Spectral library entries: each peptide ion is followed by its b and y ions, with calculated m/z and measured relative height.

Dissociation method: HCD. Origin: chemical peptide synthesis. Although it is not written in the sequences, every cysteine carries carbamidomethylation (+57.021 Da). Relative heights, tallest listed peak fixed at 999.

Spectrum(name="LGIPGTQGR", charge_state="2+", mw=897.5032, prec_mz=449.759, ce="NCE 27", mzs=np.array([171.113,175.119,232.140,284.197,308.164,360.199,364.706,381.250,393.217,461.247,518.268,615.321,728.405,785.426]), intensities=np.array([43,8,7,47,999,10,39,3,3,27,103,973,10,37]), ann=["b2","y1","y2","b3","y6(2+)","y3","y7(2+)","b4","y8(2+)","y4","y5","y6","y7","y8"])

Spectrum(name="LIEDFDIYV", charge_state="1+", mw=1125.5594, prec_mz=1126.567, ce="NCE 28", mzs=np.array([227.175,356.218,471.245,733.340,846.424]), intensities=np.array([187,185,166,999,336]), ann=["b2","b3","b4","b6","b7"])

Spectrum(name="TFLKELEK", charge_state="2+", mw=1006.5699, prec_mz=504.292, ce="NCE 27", mzs=np.array([147.113,249.123,276.155,323.692,362.207,380.234,389.239,431.239,453.768,490.302,518.282,619.345,646.377,732.429,759.461,861.472,906.529]), intensities=np.array([233,568,51,6,73,167,84,4,335,22,159,55,378,66,999,115,46]), ann=["y1","b2","y2","y5(2+)","b3","y6(2+)","y3","b7(2+)","y7(2+)","b4","y4","b5","y5","b6","y6","b7","y7"])

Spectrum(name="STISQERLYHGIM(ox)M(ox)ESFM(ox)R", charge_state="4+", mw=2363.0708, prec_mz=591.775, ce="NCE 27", mzs=np.array([175.119,189.087,469.223,490.188,511.589,556.255,575.240,608.309,636.820,643.770,659.299,685.297,688.310,726.004,759.687,766.880,979.368,1031.961,1149.474]), intensities=np.array([24,183,49,48,14,83,14,15,19,20,36,26,498,999,108,27,33,14,13]), ann=["y1","b2","y3","y7(2+)","b13(3+)","y4","y9(2+)","b10(2+)","b11(2+)","y10(2+)","y15(3+)","y5","y16(3+)","y17(3+)","y18(3+)","b13(2+)","y7","y16(2+)","y9"])

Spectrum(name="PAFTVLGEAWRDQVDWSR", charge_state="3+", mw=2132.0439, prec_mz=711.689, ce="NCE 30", mzs=np.array([169.097,175.119,316.166,417.213,448.230,516.282,629.366,659.818,724.339,736.370,752.850,790.384,809.392,858.926,909.450,982.984,1018.503]), intensities=np.array([718,213,224,199,416,91,45,162,45,52,754,110,902,530,730,999,533]), ann=["b2","y1","b3","b4","y3","b5","b6","y10(2+)","y11(2+)","b13(2+)","y12(2+)","y6","y13(2+)","y14(2+)","y15(2+)","y16(2+)","y17(2+)"])

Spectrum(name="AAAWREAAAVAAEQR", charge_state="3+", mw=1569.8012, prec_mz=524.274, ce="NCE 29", mzs=np.array([143.081,175.119,214.119,216.614,252.132,278.653,287.651,303.178,337.185,343.174,372.704,378.693,414.212,432.220,449.730,499.264,503.257,534.783,556.299,570.301,574.294,586.313,673.363,679.352,685.342,714.871,744.400,750.389,756.379,815.437,827.416,886.474,898.453,997.521,1015.517,1068.558,1139.596]), intensities=np.array([190,49,36,4,27,7,77,184,82,24,7,110,257,223,206,88,619,20,25,13,999,36,204,125,62,401,80,73,124,26,194,3,465,80,2,12,2]), ann=["b2","y1","b3","y3(2+)","y4(2+)","b5(2+)","y5(2+)","y2","y6(2+)","b6(2+)","y7(2+)","b7(2+)","b8(2+)","y3","b9(2+)","b10(2+)","y4","b11(2+)","b5","b12(2+)","y5","y11(2+)","y6","y12(2+)","b6","y13(2+)","y7","y14(2+)","b7","y8","b8","y9","b9","b10","y10","b11","b12"])

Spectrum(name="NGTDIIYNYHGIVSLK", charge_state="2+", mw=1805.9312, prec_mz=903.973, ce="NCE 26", mzs=np.array([147.113,347.229,388.146,446.297,501.230,614.314,616.403,710.403,753.462,767.917,818.441,916.525,1030.568,1193.631,1306.715,1361.648,1534.826]), intensities=np.array([140,185,310,181,175,148,283,216,166,164,142,138,514,999,479,141,185]), ann=["y1","y3","b4","y4","b5","b6","y6","y12(2+)","y7","y13(2+)","y14(2+)","y8","y9","y10","y11","b12","y13"])

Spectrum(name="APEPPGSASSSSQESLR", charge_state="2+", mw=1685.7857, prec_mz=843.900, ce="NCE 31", mzs=np.array([169.097,175.119,288.203,298.140,375.235,395.193,504.278,549.267,632.336,636.299,646.807,695.334,707.336,719.368,759.855,794.368,806.400,808.382,893.432,980.464,1051.501,1138.533,1195.555,1292.608,1389.661,1518.703]), intensities=np.array([33,10,2,30,13,14,5,3,5,6,90,999,5,9,5,2,12,9,22,40,32,18,26,99,52,14]), ann=["b2","y1","y2","b3","y3","b4","y4","b6","y5","b7","y13(2+)","y14(2+)","b8","y6","y15(2+)","b9","y7","y16(2+)","y8","y9","y10","y11","y12","y13","y14","y15"])

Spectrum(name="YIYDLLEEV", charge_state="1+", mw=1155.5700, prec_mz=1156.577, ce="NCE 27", mzs=np.array([247.129,277.155,376.171,440.218,489.255,555.245,602.340,668.329,781.413,880.430,910.456,1039.498]), intensities=np.array([25,262,36,58,73,756,65,999,530,76,485,370]), ann=["y2","b2","y3","b3","y4","b4","y5","b5","b6","y7","b7","b8"])

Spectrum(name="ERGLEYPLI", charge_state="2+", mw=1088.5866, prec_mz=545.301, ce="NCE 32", mzs=np.array([132.102,245.186,286.151,293.153,342.239,343.172,374.685,423.211,456.257,505.302,585.299,748.362,845.415,958.499]), intensities=np.array([113,40,7,8,119,8,61,89,19,11,311,999,6,234]), ann=["y1","y2","b2","b5(2+)","y3","b3","b6(2+)","b7(2+)","b4","y4","b5","b6","b7","b8"])